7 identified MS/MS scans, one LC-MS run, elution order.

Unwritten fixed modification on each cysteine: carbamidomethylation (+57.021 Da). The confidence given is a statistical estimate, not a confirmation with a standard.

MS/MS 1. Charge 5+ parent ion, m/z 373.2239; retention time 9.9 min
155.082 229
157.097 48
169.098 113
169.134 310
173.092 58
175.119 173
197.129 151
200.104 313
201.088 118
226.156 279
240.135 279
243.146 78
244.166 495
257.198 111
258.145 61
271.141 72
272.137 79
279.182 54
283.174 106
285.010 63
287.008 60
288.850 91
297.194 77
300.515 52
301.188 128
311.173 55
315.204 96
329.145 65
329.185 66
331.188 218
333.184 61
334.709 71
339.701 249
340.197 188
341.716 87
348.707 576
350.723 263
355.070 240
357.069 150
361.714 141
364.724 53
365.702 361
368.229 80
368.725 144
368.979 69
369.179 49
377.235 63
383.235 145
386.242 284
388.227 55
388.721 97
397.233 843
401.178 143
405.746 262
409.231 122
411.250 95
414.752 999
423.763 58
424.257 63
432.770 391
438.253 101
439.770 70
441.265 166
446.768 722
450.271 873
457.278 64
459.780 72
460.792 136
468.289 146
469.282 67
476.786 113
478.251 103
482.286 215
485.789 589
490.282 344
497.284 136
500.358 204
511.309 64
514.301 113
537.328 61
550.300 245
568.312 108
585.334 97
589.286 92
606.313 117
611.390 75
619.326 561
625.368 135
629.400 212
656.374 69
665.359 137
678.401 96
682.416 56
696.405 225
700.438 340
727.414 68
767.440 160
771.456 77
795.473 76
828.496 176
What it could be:
#1 KPAAEKAPVAAGAAEKKPK (confidence 99%)
Marked peaks:
* 244.166 = y2
* 500.358 = y4
* 629.400 = y5
* 315.204 = y5++
* 700.438 = y6
* 350.723 = y6++
* 386.242 = y7++
* 828.496 = y8
* 414.752 = y8++
* 450.271 = y9++
* 300.515 = y9+++
* 485.789 = y10++
* 226.156 = b2
* 297.194 = b3
* 368.229 = b4
* 625.368 = b6
* 696.405 = b7
* 348.707 = b7++
* 397.233 = b8++
* 446.768 = b9++
* 482.286 = b10++
* 388.227 = b13+++
* 611.390 = y5-H2O
* 341.716 = y6-H2O++
* 377.235 = y7-H2O++
* 405.746 = y8-H2O++
* 441.265 = y9-H2O++
* 476.786 = y10-H2O++
* 279.182 = b3-H2O
* 240.135 = b5-H2O++
* 678.401 = b7-H2O
* 339.701 = b7-H2O++
* 340.197 = b7-NH3++
* 388.721 = b8-NH3++
* 438.253 = b9-NH3++
* 169.098 = int PA
* 169.134 = int PV-CO
* 173.092 = int AE-CO
* 197.129 = int PV
* 200.104 = int AAG
* 201.088 = int AE
* 257.198 = int KK
* 258.145 = int EK
* 271.141 = int AAGA
* 311.173 = int AEK-H2O
* 329.145 = int GAAE
* 329.185 = int AEK
* 369.179 = int PAAE
* 457.278 = int AEKK
* 568.312 = int PAAEKA

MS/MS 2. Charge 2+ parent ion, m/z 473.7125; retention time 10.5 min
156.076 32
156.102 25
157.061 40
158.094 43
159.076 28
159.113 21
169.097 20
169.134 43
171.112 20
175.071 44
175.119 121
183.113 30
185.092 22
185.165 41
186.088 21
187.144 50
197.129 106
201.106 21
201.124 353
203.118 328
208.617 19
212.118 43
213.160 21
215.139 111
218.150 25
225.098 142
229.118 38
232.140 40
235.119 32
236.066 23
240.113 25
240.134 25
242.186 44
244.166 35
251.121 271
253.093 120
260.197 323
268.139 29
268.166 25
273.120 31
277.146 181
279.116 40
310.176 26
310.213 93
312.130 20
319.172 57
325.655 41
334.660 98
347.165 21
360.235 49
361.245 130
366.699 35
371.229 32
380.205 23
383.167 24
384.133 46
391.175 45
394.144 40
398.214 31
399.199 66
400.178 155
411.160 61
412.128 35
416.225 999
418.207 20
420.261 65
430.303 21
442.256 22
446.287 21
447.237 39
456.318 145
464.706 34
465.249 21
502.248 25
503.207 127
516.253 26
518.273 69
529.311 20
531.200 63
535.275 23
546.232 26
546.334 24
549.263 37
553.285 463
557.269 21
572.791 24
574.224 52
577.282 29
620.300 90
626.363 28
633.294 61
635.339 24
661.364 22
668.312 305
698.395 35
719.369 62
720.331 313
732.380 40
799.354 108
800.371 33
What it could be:
#1 FMDHPSGR (confidence 99%)
Marked peaks:
* 175.119 = y1
* 232.140 = y2
* 319.172 = y3
* 416.225 = y4
* 208.617 = y4++
* 553.285 = y5
* 277.146 = y5++
* 668.312 = y6
* 334.660 = y6++
* 799.354 = y7
* 400.178 = y7++
* 279.116 = b2
* 394.144 = b3
* 531.200 = b4
* 158.094 = y1-NH3
* 398.214 = y4-H2O
* 399.199 = y4-NH3
* 535.275 = y5-H2O
* 268.139 = y5-H2O++
* 325.655 = y6-H2O++
* 391.175 = y7-H2O++
* 251.121 = a2
* 503.207 = a4
* 464.706 = precursor-H2O++
* 185.092 = int PS
* 225.098 = int DH-CO
* 235.119 = int HP
* 253.093 = int DH
* 384.133 = int MDH

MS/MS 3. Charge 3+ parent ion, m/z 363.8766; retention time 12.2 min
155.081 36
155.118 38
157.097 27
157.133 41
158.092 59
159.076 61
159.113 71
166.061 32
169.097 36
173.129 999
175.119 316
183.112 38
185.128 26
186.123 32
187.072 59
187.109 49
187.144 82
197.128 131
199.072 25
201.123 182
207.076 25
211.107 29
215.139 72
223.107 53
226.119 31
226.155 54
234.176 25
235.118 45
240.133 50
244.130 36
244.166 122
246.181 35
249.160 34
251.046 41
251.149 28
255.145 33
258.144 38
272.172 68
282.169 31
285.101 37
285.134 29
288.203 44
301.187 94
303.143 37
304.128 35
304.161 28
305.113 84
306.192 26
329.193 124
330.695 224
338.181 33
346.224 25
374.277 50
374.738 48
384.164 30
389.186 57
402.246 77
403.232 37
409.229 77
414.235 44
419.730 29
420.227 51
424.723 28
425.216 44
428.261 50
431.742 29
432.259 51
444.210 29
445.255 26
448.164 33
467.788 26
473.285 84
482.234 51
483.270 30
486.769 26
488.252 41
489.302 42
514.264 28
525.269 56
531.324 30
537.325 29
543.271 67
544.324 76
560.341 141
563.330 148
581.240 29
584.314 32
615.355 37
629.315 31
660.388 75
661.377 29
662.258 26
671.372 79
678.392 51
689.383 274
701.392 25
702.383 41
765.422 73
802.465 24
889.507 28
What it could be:
#1 TVSLEADKVK (confidence 99%)
Marked peaks:
* 246.181 = y2
* 374.277 = y3
* 489.302 = y4
* 560.341 = y5
* 689.383 = y6
* 802.465 = y7
* 889.507 = y8
* 445.255 = y8++
* 201.123 = b2
* 671.372 = y6-H2O
* 183.112 = b2-H2O
* 173.129 = a2
* 414.235 = int ADKV
* 444.210 = int EADK

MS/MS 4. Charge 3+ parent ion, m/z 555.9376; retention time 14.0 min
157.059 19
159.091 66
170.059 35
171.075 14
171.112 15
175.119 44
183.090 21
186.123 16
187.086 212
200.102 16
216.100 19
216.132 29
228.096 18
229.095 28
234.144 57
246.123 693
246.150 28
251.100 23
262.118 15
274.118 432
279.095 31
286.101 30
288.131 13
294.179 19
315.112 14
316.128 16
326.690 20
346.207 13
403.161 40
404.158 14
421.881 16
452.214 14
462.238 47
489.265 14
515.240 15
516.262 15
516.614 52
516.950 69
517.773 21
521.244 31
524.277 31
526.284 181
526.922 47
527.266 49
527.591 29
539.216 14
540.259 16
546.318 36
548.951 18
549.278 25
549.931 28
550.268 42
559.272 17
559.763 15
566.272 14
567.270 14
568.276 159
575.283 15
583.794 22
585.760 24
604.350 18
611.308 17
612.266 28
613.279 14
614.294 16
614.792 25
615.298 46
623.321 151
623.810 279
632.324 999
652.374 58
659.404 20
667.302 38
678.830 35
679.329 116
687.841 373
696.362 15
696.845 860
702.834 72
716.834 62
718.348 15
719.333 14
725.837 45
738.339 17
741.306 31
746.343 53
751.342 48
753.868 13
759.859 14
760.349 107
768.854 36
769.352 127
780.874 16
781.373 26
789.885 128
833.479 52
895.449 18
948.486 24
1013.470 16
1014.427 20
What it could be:
#1 SWEPDRQDRYVSK (confidence 99%)
Marked peaks:
* 234.144 = y2
* 652.374 = y5
* 326.690 = y5++
* 895.449 = y7
* 526.284 = y8++
* 583.794 = y9++
* 632.324 = y10++
* 696.845 = y11++
* 789.885 = y12++
* 526.922 = y12+++
* 274.118 = b2
* 403.161 = b3
* 1014.427 = b8
* 585.760 = b9++
* 667.302 = b10++
* 716.834 = b11++
* 760.349 = b12++
* 216.132 = y2-H2O
* 517.773 = y8-NH3++
* 575.283 = y9-NH3++
* 623.321 = y10-H2O++
* 623.810 = y10-NH3++
* 687.841 = y11-H2O++
* 780.874 = y12-H2O++
* 781.373 = y12-NH3++
* 751.342 = b12-H2O++
* 246.123 = a2
* 549.931 = precursor-H2O+++
* 550.268 = precursor-NH3+++
* 288.131 = int WE-CO
* 316.128 = int WE
* 159.091 = immonium W

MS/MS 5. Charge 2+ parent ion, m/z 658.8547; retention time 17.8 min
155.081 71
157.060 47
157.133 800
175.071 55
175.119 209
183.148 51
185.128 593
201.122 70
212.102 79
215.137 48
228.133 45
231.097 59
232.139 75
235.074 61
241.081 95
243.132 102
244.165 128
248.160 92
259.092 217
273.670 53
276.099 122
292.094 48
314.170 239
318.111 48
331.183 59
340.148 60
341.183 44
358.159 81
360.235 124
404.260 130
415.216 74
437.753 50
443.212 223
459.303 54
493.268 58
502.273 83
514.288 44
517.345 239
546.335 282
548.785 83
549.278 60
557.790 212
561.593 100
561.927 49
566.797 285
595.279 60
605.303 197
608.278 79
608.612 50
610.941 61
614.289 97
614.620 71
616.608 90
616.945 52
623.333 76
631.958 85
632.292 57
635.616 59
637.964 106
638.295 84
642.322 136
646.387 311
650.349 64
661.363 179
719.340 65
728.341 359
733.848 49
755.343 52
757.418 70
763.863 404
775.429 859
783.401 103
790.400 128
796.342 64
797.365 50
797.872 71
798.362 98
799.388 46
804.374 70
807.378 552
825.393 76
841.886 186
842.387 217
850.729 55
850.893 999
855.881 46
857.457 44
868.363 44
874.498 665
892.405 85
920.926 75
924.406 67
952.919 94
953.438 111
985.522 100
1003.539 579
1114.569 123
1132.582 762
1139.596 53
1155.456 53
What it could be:
#1 ALEEVEELRTK (confidence 99%)
Marked peaks:
* 248.160 = y2
* 404.260 = y3
* 517.345 = y4
* 646.387 = y5
* 775.429 = y6
* 874.498 = y7
* 437.753 = y7++
* 1003.539 = y8
* 502.273 = y8++
* 1132.582 = y9
* 566.797 = y9++
* 623.333 = y10++
* 185.128 = b2
* 314.170 = b3
* 443.212 = b4
* 757.418 = y6-H2O
* 985.522 = y8-H2O
* 493.268 = y8-H2O++
* 1114.569 = y9-H2O
* 557.790 = y9-H2O++
* 157.133 = a2
* 415.216 = a4
* 215.137 = int LE-CO
* 231.097 = int EE-CO
* 241.081 = int EE-H2O
* 243.132 = int LE
* 259.092 = int EE
* 340.148 = int EEV-H2O
* 358.159 = int EEV

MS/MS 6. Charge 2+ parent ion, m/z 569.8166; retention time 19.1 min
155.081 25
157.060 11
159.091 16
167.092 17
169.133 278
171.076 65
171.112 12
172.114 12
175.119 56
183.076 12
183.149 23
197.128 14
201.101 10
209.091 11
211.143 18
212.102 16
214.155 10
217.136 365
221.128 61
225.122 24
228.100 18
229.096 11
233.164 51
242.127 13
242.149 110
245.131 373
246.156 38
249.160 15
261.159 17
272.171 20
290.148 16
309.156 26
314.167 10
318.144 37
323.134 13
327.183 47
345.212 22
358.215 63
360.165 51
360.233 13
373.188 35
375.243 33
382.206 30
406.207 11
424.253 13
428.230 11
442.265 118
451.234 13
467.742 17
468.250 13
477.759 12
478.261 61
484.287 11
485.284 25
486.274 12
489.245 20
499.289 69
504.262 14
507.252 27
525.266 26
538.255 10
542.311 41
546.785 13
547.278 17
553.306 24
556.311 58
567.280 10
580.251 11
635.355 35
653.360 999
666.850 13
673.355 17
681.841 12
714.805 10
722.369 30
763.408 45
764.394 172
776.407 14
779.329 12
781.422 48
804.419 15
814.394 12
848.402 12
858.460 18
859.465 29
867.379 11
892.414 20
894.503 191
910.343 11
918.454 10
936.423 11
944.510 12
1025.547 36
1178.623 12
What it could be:
#1 LMLQPGGPPTK (confidence 99%)
Marked peaks:
* 345.212 = y3
* 442.265 = y4
* 499.289 = y5
* 556.311 = y6
* 653.360 = y7
* 327.183 = y7++
* 781.422 = y8
* 894.503 = y9
* 1025.547 = y10
* 245.131 = b2
* 358.215 = b3
* 486.274 = b4
* 424.253 = y4-H2O
* 635.355 = y7-H2O
* 763.408 = y8-H2O
* 764.394 = y8-NH3
* 382.206 = y8-H2O++
* 776.407 = b8-H2O
* 217.136 = a2
* 155.081 = int PG
* 212.102 = int PGG
* 214.155 = int LQ-CO
* 242.149 = int LQ
* 309.156 = int PGGP
* 373.188 = int MLQ
* 406.207 = int PGGPP
* 507.252 = int PGGPPT

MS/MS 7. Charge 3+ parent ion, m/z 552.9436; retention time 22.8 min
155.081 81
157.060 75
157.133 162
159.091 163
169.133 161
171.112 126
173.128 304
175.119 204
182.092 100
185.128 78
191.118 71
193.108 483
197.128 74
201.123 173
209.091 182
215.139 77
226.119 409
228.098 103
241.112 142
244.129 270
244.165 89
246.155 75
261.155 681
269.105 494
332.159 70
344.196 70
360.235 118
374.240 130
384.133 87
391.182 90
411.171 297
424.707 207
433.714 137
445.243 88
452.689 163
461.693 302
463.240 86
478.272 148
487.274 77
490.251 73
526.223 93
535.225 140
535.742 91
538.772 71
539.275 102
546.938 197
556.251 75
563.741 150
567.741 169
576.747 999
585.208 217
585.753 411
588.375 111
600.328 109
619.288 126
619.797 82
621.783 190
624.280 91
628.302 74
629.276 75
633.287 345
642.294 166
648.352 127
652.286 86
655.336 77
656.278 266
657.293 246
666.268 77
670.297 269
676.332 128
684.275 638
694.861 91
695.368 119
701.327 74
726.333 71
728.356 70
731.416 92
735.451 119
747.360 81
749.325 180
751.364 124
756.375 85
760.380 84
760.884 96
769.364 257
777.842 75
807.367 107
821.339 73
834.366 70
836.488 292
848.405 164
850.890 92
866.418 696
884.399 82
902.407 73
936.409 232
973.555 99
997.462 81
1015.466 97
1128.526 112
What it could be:
#1 HMDGSGVHTFTLINK (confidence 99%)
Marked peaks:
* 261.155 = y2
* 374.240 = y3
* 244.165 = y4++
* 588.375 = y5
* 836.488 = y7
* 973.555 = y8
* 487.274 = y8++
* 694.861 = y13++
* 760.380 = y14++
* 269.105 = b2
* 384.133 = b3
* 585.208 = b6
* 684.275 = b7
* 821.339 = b8
* 411.171 = b8++
* 461.693 = b9++
* 535.225 = b10++
* 585.753 = b11++
* 642.294 = b12++
* 244.129 = y2-NH3
* 478.272 = y8-H2O++
* 600.328 = y11-NH3++
* 666.268 = b7-H2O
* 452.689 = b9-H2O++
* 526.223 = b10-H2O++
* 576.747 = b11-H2O++
* 633.287 = b12-H2O++
* 241.112 = a2
* 656.278 = a7
* 546.938 = precursor-H2O+++
* 197.128 = int TL-H2O
* 215.139 = int TL
* 695.368 = y13++ isotope
* 760.884 = y14++ isotope

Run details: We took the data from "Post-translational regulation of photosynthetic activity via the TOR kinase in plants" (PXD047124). Sample origin: Nicotiana benthamiana. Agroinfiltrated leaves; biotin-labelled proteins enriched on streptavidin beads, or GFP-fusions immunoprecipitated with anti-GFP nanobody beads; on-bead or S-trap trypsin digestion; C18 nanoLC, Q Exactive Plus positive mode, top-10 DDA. Sample details: material: leaf; treatment: vehicle (DMSO). Enzymatic digestion was performed using trypsin. MS2 fragmentation method: HCD.